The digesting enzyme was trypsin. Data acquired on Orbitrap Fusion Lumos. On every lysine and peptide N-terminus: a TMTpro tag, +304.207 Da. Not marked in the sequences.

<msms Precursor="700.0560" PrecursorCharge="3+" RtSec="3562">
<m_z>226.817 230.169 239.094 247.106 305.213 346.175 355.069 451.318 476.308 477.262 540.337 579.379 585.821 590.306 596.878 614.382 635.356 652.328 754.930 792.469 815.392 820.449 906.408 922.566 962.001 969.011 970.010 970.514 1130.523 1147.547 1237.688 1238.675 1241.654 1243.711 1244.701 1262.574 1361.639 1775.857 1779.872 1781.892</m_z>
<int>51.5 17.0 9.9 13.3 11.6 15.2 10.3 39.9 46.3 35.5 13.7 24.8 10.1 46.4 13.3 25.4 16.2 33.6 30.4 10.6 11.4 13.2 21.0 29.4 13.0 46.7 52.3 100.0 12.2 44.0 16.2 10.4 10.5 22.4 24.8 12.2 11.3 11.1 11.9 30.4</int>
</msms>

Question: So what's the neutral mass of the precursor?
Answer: 2097.146 Da, i.e. (m/z − 1.00728) × 3.

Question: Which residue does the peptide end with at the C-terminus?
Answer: R, arginine.

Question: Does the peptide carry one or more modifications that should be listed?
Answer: None.

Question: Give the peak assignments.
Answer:
305.213,intact tag
476.308,b(3)++
540.337,b(4)++
590.306,y(5)
596.878,b(5)++
754.930,b(8)++
906.408,y(8)
1130.523,y(10)-NH3
1147.547,y(10)
1262.574,y(11)
1361.639,y(12)

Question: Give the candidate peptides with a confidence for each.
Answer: KVDQLSNDVNAMR
Confidence: 99%
Other contenders: none found

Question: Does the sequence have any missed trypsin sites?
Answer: The missed-cleavage count is 1, with no cut after K1.

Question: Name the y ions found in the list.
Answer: y5, y8, y10, y11 and y12.

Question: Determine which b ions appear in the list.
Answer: b3, b4, b5 and b8.